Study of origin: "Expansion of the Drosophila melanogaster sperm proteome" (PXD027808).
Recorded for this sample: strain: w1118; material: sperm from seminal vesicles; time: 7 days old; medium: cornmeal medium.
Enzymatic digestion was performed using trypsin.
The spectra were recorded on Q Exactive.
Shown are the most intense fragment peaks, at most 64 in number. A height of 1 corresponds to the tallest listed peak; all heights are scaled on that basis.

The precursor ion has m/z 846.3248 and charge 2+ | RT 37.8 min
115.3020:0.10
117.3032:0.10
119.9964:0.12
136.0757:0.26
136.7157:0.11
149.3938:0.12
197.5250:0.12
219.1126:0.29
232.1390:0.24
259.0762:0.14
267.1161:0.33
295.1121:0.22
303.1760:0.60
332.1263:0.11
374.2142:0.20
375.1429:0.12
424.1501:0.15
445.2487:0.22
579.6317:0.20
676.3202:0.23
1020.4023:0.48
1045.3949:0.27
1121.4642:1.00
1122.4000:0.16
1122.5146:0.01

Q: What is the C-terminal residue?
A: Arginine, written R.

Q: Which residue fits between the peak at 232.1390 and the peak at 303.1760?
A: The separation is 71.0370, consistent with alanine (A) at residue mass 71.0371.

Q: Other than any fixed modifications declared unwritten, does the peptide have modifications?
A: Yes. Modification(s): oxidation on M4 and carbamidomethylation on C9.

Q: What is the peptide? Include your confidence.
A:
1. YMEM[Oxidation]TNDDC[Carbamidomethyl]AAAAGR (confidence 99%)

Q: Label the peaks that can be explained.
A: y2 (232.1390); y3 (303.1760); y4 (374.2142); y5 (445.2487); y7 (676.3202); y10 (1020.4023); y11 (1121.4642); b2 (295.1121); b3 (424.1501); a2 (267.1161); imm(Y) (136.0757)

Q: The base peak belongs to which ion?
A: The ion at m/z 1121.4642 is y11, corresponding to the last 11 residues (TNDDCAAAAGR), charge 1+.

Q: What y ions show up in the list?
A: y2, y3, y4, y5, y7, y10 and y11.

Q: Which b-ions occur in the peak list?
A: b2 and b3.